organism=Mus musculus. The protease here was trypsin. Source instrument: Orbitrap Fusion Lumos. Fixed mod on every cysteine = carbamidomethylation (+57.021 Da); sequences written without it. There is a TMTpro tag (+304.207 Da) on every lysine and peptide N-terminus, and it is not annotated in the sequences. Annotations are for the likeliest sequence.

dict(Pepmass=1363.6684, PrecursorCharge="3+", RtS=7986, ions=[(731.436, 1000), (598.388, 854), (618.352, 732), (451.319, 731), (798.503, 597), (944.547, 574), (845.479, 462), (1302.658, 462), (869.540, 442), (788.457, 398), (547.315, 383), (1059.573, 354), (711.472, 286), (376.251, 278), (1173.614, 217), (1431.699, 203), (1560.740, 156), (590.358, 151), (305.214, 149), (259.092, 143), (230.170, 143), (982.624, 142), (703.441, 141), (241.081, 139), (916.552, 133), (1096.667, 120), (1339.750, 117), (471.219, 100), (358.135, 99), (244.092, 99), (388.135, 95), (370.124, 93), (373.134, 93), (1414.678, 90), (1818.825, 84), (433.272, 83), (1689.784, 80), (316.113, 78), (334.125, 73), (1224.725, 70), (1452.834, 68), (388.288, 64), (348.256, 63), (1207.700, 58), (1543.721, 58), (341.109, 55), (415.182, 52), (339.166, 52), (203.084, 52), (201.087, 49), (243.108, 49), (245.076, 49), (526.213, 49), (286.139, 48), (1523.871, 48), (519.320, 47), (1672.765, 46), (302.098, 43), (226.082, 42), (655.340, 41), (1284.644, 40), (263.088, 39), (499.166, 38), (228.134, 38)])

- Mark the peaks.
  {"201.087": "internal EA", "203.084": "internal AM", "226.082": "internal NE-H2O", "228.134": "internal NL", "241.081": "internal EE-H2O", "243.108": "internal QN", "244.092": "internal NE", "245.076": "internal DE", "259.092": "internal EE", "263.088": "internal MM", "286.139": "internal LGD", "302.098": "internal GDE", "305.214": "intact tag", "316.113": "internal DEA", "334.125": "internal AMM", "348.256": "a1", "358.135": "internal DQN", "370.124": "internal EEE-H2O", "373.134": "internal NEE", "376.251": "b1", "388.135": "internal EEE", "415.182": "internal ELGD", "433.272": "b2", "451.319": "y1", "471.219": "internal LDQN", "519.320": "a3", "547.315": "b3", "590.358": "a4", "598.388": "y2", "618.352": "b4", "703.441": "a5", "711.472": "y3", "731.436": "b5", "788.457": "b6", "798.503": "y4", "845.479": "b7", "869.540": "y5", "916.552": "a8", "944.547": "b8", "982.624": "y6", "1059.573": "b9", "1096.667": "y7", "1173.614": "b10", "1207.700": "y8-NH3", "1224.725": "y8", "1284.644": "b11-H2O", "1302.658": "b11", "1339.750": "y9", "1414.678": "b12-NH3", "1431.699": "b12", "1452.834": "y10", "1523.871": "y11", "1543.721": "b13-NH3", "1560.740": "b13", "1672.765": "b14-NH3", "1689.784": "b14", "1818.825": "b15"}

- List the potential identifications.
  AGNALGGVDNEEEEELGDEAMMALDQNLASLFK 99%

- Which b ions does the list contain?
  b1, b2, b3, b4, b5, b6, b7, b8, b9, b10, b11, b12, b13, b14 and b15.

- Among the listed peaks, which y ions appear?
  y1, y2, y3, y4, y5, y6, y7, y8, y9, y10 and y11.

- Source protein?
  Myb-binding protein 1A (Mybbp1a, Q7TPV4), residues 765 to 797.

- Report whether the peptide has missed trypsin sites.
  Missed sites: 0.